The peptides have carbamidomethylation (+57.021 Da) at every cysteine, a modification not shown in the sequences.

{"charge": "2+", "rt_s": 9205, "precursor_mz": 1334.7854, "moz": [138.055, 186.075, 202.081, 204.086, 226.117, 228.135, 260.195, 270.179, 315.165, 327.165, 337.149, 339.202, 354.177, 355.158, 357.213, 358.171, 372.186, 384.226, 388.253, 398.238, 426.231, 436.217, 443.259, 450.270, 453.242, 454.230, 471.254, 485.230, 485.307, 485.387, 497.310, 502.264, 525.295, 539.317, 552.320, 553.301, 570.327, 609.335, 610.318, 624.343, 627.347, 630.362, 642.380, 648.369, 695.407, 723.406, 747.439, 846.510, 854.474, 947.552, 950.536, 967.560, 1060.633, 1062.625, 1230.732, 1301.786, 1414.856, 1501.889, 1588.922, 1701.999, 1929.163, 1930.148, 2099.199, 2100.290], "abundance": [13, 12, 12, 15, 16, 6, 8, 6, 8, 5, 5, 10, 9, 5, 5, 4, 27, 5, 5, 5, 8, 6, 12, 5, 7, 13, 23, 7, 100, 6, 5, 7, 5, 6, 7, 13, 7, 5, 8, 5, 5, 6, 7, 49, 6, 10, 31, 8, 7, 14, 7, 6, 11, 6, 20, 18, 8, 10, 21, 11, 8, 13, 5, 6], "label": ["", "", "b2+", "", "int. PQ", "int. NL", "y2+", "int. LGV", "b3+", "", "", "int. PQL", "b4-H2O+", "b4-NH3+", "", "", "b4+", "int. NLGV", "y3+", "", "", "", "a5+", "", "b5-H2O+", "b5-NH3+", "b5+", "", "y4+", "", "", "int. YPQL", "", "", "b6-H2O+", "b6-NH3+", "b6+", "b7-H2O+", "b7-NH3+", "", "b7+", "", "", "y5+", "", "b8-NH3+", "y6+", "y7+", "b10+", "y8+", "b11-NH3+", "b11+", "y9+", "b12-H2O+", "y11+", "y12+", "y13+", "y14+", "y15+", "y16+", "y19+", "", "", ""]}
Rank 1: SNLGVVGLGGLISSLAGLLTVVYPQLK (confidence 0.99)
Modified residues: none | Formula: C123H210N30O35 | Calculated mass: 2667.5575 Da | Matched intensity: 78% | Protein: Peroxisomal membrane protein 11A (Pex11a, Q9Z211) | Position in protein: 216-242 | Organism: Mus musculus | Precursor neutral mass: 2667.556 Da | Order taken from the database: S1-N2, G17-L18, L26-K27

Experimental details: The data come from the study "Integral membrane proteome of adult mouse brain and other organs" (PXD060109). The analysed material came from Mus musculus. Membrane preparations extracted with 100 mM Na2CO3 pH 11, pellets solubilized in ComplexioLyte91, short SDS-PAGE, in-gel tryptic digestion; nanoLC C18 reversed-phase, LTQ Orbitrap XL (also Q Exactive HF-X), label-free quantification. Conditions of this sample: genotype: wild type; material: intestine; extract: integral membrane fraction (carbonate-extracted); time: adult. Proteolysis: trypsin.